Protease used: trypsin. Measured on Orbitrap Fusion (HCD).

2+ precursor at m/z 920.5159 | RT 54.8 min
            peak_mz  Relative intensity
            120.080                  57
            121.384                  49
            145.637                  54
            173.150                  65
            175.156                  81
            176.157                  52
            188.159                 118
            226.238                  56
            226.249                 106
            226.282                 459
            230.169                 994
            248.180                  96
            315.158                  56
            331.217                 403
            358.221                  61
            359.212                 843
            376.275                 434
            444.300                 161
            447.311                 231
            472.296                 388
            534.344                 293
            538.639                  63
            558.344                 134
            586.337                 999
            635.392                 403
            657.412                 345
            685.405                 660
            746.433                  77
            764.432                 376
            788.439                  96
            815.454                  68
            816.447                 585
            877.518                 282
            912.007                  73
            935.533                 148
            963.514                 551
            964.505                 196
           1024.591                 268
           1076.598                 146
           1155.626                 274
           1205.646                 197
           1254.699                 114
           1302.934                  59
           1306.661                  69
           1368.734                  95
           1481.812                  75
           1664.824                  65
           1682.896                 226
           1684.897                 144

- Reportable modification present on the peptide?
  Yes: a TMT 6/10/11-plex tag on the N-terminus and a TMT 6/10/11-plex tag on K12.

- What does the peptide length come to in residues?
  Length: 12 residues.

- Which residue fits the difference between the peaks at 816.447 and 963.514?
  Peak-to-peak difference 147.067; matches phenylalanine (F), residue mass 147.068.

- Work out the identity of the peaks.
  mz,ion
120.080,imm. F
230.169,whole tag
331.217,a1
359.212,b1
376.275,y1
444.300,a2
447.311,y2
472.296,b2
534.344,y3
558.344,a3
586.337,b3
635.392,y4
657.412,a4
685.405,b4
764.432,y5
816.447,b5
877.518,y6
912.007,precursor-NH3^2+
963.514,b6
1024.591,y7
1076.598,b7
1155.626,y8
1205.646,b8
1254.699,y9
1368.734,y10
1481.812,y11

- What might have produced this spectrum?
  {"(+229.16)-ELNVMFIETSAK(+229.16)": "99%"}

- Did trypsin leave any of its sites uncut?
  None.